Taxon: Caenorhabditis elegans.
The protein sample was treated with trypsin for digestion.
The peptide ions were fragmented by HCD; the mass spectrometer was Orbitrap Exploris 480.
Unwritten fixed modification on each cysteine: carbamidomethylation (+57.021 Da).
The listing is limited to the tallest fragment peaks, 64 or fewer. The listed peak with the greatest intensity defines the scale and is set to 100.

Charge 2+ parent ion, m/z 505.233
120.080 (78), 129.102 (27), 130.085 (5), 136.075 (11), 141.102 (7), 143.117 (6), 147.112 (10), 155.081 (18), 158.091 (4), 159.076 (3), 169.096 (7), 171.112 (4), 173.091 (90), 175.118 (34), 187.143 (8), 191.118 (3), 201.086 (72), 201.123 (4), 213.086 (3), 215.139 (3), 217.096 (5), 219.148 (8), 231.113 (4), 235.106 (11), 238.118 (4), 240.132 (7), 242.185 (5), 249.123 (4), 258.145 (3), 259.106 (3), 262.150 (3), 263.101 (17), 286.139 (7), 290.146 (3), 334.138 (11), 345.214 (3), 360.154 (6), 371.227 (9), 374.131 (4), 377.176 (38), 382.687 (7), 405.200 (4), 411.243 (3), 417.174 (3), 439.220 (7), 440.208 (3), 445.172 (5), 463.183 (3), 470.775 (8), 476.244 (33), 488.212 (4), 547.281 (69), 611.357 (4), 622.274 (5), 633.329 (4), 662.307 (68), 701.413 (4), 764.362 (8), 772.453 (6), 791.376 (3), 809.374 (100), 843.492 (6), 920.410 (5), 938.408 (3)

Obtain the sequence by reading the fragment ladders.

With m/z 505.233 and charge 2+, the precursor has a neutral mass of 1008.451 Da.

From a start of water plus a proton (19.018), the y ions read from the C-terminal end:
y1 175.118: +156.100 = R
y2 290.146: +115.028 = D
y3 377.176: +87.030 = S
y4 476.244: +99.068 = V
y5 547.281: +71.037 = A
y6 662.307: +115.026 = D
y7 809.374: +147.067 = F
y8 938.408: +129.034 = E
Subtracting the last y ion from MH+: 71.05 = A

Here is the b series, read from the N-terminus and starting from a proton (1.007):
b2 201.086: +200.079 = a mass that would fit A + E
b4 463.183: +262.097 = a mass that would fit D + F, or M + M

Answer: the peptide is AEFDAVSDR, with calculated mass 1008.451 Da.

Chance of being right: 99%
Peak labels:
175.118 y1
290.146 y2
377.176 y3
476.244 y4
547.281 y5
662.307 y6
809.374 y7
938.408 y8
201.086 b2
463.183 b4
158.091 y1-NH3
360.154 y3-NH3
920.410 y8-H2O
445.172 b4-H2O
173.091 a2
143.117 internal-AV-CO
171.112 internal-AV
235.106 internal-FD-CO
240.132 internal-AVS-H2O
258.145 internal-AVS
263.101 internal-FD
286.139 internal-DAV
334.138 internal-FDA
120.080 imm F